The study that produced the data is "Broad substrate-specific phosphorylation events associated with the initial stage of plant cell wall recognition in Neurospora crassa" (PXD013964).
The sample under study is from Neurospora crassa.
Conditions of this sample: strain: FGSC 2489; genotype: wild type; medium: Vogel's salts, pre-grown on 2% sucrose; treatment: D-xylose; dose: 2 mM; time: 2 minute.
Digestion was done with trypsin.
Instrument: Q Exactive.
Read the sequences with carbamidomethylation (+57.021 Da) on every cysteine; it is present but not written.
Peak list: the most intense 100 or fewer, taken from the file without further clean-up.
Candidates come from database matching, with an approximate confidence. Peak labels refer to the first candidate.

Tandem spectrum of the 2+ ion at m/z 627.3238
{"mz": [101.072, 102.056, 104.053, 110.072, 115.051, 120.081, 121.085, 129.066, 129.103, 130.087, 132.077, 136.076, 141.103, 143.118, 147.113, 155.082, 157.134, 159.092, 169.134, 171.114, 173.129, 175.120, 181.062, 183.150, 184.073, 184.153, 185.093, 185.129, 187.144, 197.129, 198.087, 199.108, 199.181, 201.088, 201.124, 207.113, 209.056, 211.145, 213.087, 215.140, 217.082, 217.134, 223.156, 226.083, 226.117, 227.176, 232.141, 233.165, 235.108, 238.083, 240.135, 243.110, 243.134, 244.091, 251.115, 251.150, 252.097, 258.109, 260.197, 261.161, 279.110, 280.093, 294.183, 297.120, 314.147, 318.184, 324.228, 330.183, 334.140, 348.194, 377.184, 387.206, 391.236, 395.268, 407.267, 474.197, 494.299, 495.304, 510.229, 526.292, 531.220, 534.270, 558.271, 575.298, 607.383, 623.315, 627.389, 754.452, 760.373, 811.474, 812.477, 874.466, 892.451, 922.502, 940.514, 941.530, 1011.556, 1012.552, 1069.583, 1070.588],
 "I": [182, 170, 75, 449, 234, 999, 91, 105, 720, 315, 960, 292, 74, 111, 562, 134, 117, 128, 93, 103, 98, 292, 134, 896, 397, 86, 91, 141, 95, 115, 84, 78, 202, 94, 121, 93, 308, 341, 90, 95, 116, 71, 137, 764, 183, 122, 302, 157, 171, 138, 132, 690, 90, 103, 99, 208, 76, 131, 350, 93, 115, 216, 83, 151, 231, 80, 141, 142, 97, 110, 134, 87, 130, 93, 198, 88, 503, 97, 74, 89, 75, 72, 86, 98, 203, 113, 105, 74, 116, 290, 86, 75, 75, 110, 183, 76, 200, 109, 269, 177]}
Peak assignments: 147.113 -> y1; 260.197 -> y2; 407.267 -> y3; 494.299 -> y4; 607.383 -> y5; 754.452 -> y6; 811.474 -> y7; 940.514 -> y8; 1011.556 -> y9; 243.110 -> b2; 314.147 -> b3; 129.103 -> y1-H2O; 130.087 -> y1-NH3; 922.502 -> y8-H2O; 226.083 -> b2-NH3; 297.120 -> b3-NH3; 258.109 -> AEG internal; 318.184 -> GFI internal; 330.183 -> FIS-H2O internal; 334.140 -> EGF internal; 348.194 -> FIS internal; 101.072 -> imm Q; 102.056 -> imm E; 120.081 -> imm F; 121.085 -> imm F 13C; 495.304 -> y4 13C; 812.477 -> y7 13C; 1012.552 -> y9 13C
Peptide candidates:
- NQAEGFISFLK, strong, 90%
PTMs: none; Molecular formula: C58H88N14O17; Monoisotopic mass: 1252.6452 Da; Share of listed intensity explained: 41%; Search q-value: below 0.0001; Species: Neurospora crassa; Measured neutral mass: 1252.633 Da; Order not fixed by the main ion series: N1-Q2